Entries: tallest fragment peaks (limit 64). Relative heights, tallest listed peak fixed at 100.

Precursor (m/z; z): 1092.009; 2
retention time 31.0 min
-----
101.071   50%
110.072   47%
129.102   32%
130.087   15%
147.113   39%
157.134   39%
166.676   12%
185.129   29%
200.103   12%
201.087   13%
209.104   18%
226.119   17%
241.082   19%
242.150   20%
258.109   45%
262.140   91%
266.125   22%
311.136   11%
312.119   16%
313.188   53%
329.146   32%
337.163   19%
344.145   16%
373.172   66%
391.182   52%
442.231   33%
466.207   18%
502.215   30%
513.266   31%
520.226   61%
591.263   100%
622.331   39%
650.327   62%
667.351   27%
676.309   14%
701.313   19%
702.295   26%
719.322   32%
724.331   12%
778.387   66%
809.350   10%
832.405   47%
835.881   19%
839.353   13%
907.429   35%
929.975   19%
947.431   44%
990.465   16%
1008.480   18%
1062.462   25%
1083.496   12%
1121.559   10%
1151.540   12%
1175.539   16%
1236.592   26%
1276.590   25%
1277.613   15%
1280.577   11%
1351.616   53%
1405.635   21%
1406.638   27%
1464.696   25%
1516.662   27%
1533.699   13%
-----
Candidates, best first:
  ALQEAHQQ[Deamidated]TLDDLQAEEDK [99%]
Modified residues: deamidation on Q8
Monoisotopic mass: 2182.0026 Da
Share of listed intensity explained: 90%
Labelled peaks:
-----
101.071   50% [imm. Q]
110.072   47% [imm. H]
129.102   32% [y1-H2O]
130.087   15% [y1-NH3]
147.113   39% [y1]
157.134   39% [a2]
166.676   12% [none]
185.129   29% [b2]
200.103   12% [int(QA)]
201.087   13% [int(EA)]
209.104   18% [int(AH)]
226.119   17% [none]
241.082   19% [none]
242.150   20% [int(LQ)]
258.109   45% [int(QE)]
262.140   91% [y2]
266.125   22% [int(HQ)]
311.136   11% [int(QEA-H2O)]
312.119   16% [none]
313.188   53% [b3]
329.146   32% [int(QEA)]
337.163   19% [int(AHQ)]
344.145   16% [int(LDD)]
373.172   66% [y3-H2O]
391.182   52% [y3]
442.231   33% [b4]
466.207   18% [int(QEAH)]
502.215   30% [y4-H2O]
513.266   31% [b5]
520.226   61% [y4]
591.263   100% [y5]
622.331   39% [a6]
650.327   62% [b6]
667.351   27% [none]
676.309   14% [b12²⁺]
701.313   19% [y6-H2O]
702.295   26% [y6-NH3]
719.322   32% [y6]
724.331   12% [none]
778.387   66% [b7]
809.350   10% [none]
832.405   47% [y7]
835.881   19% [y14²⁺]
839.353   13% [none]
907.429   35% [b8]
929.975   19% [none]
947.431   44% [y8]
990.465   16% [b9-H2O]
1008.480   18% [b9]
1062.462   25% [y9]
1083.496   12% [parent-NH3²⁺]
1121.559   10% [b10]
1151.540   12% [none]
1175.539   16% [y10]
1236.592   26% [b11]
1276.590   25% [y11]
1277.613   15% [none]
1280.577   11% [none]
1351.616   53% [b12]
1405.635   21% [y12]
1406.638   27% [y12 iso1]
1464.696   25% [b13]
1516.662   27% [y13-NH3]
1533.699   13% [y13]
-----

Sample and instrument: Species of origin: Homo sapiens. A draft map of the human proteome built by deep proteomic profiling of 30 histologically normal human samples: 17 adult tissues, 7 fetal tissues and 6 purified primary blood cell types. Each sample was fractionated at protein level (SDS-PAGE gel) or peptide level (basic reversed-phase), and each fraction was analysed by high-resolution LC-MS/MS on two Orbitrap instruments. Experimental condition: clinical group: histologically normal; time: adult; material: esophagus; extract: basic reversed-phase peptide fractionation; method: basic reversed-phase fractionation, LTQ Orbitrap Velos; fraction: 03. The digest was prepared with trypsin. Fragmented by HCD.